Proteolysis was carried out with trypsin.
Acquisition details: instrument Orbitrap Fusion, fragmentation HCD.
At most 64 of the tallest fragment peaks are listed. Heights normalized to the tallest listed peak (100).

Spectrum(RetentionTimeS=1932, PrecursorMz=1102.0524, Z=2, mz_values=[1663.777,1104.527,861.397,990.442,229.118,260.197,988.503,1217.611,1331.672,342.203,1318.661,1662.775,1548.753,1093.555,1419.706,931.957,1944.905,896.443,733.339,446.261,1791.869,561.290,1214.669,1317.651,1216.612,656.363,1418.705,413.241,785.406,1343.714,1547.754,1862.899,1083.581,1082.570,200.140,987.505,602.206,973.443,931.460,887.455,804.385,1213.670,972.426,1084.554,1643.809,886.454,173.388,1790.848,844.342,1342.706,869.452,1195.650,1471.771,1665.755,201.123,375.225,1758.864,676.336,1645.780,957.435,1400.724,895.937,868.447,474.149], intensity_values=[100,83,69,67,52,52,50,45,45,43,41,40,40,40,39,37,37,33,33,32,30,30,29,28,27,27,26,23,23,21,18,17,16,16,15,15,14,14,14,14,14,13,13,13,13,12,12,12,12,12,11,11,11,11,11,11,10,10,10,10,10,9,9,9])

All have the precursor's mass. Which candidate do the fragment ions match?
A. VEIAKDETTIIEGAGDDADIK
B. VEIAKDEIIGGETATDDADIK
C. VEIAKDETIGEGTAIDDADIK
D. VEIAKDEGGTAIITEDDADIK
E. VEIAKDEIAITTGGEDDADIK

The answer is A, VEIAKDETTIIEGAGDDADIK.

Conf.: 99%
Ions assigned:
ion	m/z
y2	260.197
y3	375.225
y4	446.261
y5	561.290
y7	733.339
y8	804.385
y9	861.397
y10	990.442
y12	1216.612
y13	1317.651
y14	1418.705
y15	1547.754
y16	1662.775
y17++	895.937
y18++	931.460
b2	229.118
b3	342.203
b4	413.241
b6	656.363
b7	785.406
b8	886.454
b9	987.505
b11	1213.670
b12	1342.706
y10-H2O	972.426
b8-H2O	868.447
b10-H2O	1082.570
b11-H2O	1195.650
a2	201.123
int. AK	200.140
b8 isotope	887.455
b10-H2O isotope	1083.581
y13 isotope	1318.661
y14 isotope	1419.706